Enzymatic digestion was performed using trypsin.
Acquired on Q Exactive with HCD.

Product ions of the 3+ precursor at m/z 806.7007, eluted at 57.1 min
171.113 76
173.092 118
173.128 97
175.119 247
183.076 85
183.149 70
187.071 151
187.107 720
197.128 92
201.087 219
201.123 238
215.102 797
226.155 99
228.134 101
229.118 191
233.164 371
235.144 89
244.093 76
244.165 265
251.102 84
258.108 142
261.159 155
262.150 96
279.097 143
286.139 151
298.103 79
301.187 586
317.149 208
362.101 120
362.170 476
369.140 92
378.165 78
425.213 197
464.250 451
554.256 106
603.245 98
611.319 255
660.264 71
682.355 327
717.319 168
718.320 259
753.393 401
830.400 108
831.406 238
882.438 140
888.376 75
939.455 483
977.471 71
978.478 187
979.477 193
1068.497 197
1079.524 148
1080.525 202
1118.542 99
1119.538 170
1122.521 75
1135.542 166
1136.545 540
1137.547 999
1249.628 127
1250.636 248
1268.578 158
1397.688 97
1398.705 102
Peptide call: GAMDDLGLDYVEAEGEAAFYGPK [99%]
Modified residues: none
Formula: C107H156N24O38S
Error: +2.9 ppm
Bonds covered: 13 of 22
Precursor neutral mass: 2417.080 Da
Stretches of unproven order: G1-L6, L8-D9, Y10-V11, E12-A13, P22-K23
Annotated peaks: 244.165 y2 +PK; 301.187 y3 +G; 464.250 y4 +Y; 611.319 y5 +F; 682.355 y6 +A; 753.393 y7 +A; 882.438 y8 +E; 939.455 y9 +G; 1068.497 y10 +E; 1268.578 y12 +EA; 603.245 b6; 660.264 b7 +G; 888.376 b9 +LD; 226.155 y2-H2O; 258.108 int. AEG; 286.139 int. DLG; 362.101 int. MDD; 378.165 int. DYV